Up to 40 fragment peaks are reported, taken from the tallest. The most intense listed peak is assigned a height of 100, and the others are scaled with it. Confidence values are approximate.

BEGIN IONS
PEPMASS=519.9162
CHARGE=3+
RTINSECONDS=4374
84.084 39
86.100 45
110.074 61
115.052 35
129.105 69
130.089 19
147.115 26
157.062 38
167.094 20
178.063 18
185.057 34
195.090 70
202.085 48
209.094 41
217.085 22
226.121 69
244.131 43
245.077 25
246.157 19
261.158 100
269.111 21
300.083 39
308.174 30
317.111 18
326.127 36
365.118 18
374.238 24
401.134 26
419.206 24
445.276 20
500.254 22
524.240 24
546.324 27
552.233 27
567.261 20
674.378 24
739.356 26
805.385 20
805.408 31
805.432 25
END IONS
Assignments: y1 +K (147.115), y2 +N (261.158), y3 +I (374.238), y4 +A (445.276), y5 +T (546.324), y6 +Q (674.378), y7 +M (805.432), y9^2+ +GH (500.254), b2 +SN (202.085), b3 +D (317.111), y1-17 (130.089), y2-17 (244.131), b2-17 (185.057), b3-17 (300.083), internal LGH (308.174), internal GHM (326.127)
Peptide matches:
- SNDELGHMQTAINK [almost certain, 99%]
Mods: none
Chemical formula: C63H104N20O24S
Calculated monoisotopic mass: 1556.7253 Da
Intensity explained: 40%
Bond coverage: 10 of 13
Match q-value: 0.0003
Protein: Methyl-accepting chemotaxis protein (EC547_07310, A0AB37UXN8)
Protein's organism: Helicobacter pylori
Neutral mass: 1556.727 Da

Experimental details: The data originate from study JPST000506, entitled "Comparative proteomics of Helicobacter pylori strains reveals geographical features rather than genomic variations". Sample details: organism: Helicobacter pylori. Digestion was done with trypsin.